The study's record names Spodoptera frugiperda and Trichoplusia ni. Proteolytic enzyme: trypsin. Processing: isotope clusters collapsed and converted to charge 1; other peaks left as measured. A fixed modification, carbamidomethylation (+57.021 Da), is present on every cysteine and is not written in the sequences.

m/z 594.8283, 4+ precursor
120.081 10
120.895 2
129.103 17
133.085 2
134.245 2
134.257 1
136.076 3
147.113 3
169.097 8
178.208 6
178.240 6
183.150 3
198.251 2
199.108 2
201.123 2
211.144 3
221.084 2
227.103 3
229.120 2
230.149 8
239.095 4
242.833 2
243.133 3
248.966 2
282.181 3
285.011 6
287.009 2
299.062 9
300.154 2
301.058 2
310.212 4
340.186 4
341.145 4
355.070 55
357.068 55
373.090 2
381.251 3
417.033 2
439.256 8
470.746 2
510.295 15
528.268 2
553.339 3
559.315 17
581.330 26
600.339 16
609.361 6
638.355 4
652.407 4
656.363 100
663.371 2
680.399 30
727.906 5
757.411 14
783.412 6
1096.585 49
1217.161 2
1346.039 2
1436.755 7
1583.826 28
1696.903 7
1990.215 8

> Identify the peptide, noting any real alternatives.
{"APIVEAVLEETKPEITPPESVK": "99%"}

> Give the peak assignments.
129.103 y1-H2O, 147.113 y1, 169.097 b2, 183.150 internal PI-CO, 199.108 internal TP, 201.123 internal VE-CO, 211.144 internal PI, 227.103 internal PE, 229.120 internal VE, 230.149 internal TK, 243.133 internal LE, 282.181 b3, 300.154 internal VEA, 310.212 internal PIV, 340.186 internal PEI, 381.251 b4, 439.256 internal PIVE, 510.295 b5, 553.339 a6, 559.315 y5, 581.330 b6, 609.361 internal PIVEAV, 638.355 y6-H2O, 652.407 a7, 656.363 y6, 663.371 y12^2+, 680.399 b7, 757.411 y7, 783.412 y14-H2O^2+, 1096.585 y10, 1436.755 y13-H2O, 1583.826 y14, 1696.903 y15

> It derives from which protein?
Nesprin-1-like isoform X1 (LOC113497210, A0A7E5VVT2, Trichoplusia ni), residues 13212 to 13233.

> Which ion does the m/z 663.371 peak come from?
The annotation at m/z 663.371 is y12^2+, which stands for the last 12 residues (TKPEITPPESVK), charge 2+.

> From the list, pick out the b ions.
b2, b3, b4, b5, b6 and b7.

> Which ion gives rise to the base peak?
At m/z 656.363 the ion is y6, which denotes the last 6 residues (PPESVK), charge 1+.